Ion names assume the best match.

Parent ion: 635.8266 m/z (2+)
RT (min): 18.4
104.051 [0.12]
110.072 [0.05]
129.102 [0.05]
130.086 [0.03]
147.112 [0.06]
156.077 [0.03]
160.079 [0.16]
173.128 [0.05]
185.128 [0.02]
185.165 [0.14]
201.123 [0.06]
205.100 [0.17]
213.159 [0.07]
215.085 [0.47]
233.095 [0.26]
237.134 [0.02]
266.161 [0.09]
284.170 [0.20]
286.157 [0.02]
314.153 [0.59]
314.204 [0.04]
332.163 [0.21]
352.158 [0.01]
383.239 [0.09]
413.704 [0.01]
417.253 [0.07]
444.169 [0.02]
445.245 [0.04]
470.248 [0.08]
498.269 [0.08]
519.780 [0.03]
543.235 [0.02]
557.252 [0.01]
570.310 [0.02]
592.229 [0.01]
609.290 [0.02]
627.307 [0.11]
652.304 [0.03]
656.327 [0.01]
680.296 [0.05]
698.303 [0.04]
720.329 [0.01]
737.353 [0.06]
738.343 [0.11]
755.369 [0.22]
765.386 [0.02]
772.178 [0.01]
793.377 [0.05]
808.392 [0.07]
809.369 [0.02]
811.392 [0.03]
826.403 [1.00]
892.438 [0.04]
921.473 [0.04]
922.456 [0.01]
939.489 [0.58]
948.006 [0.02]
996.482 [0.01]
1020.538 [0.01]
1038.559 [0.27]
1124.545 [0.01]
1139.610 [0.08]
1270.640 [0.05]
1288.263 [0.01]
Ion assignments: Imm-M = 104.051, Imm-H = 110.072, y1-H2O+ = 129.102, y1-NH3+ = 130.086, y1+ = 147.112, int. TV-CO = 173.128, int. IA = 185.128, int. VI-CO = 185.165, int. TV = 201.123, a2+ = 205.100, int. VI = 213.159, b2-H2O+ = 215.085, b2+ = 233.095, int. VH = 237.134, y2-H2O+ = 266.161, y2+ = 284.170, y5++ = 314.153, int. TVI = 314.204, b3+ = 332.163, int. DVH = 352.158, y3+ = 383.239, y7++ = 413.704, a4+ = 417.253, int. AQED = 444.169, b4+ = 445.245, y8++ = 470.248, y4+ = 498.269, y9++ = 519.780, y10++ = 570.310, y5-H2O+ = 609.290, y5+ = 627.307, y6-H2O+ = 737.353, y6-NH3+ = 738.343, y6+ = 755.369, y7-H2O+ = 808.392, y7-NH3+ = 809.369, y7+ = 826.403, y8-H2O+ = 921.473, y8-NH3+ = 922.456, y8+ = 939.489, y9-H2O+ = 1020.538, y9+ = 1038.559, b10+ = 1124.545, y10+ = 1139.610, prec+ = 1270.640
Call: MTVIAQEDVHK (prob. 99%)
Modifications: none; Formula: C54H91N15O18S; Calculated mass: 1269.6387 Da; Cleavages seen: 10 of 10; Source protein: Alpha-galactosidase (SMACR_05810, A0A8S8ZLT1)

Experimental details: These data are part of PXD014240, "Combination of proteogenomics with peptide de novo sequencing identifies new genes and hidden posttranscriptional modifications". Source organism: Sordaria macrospora. Conditions of this sample: strain: R19027 (wild type); genotype: wild type; genome: PRJNA391581; material: mycelium; time: 7 days; medium: BMM liquid medium; method: trypsin digestion, pH 8. The peptides come from proteins digested with trypsin.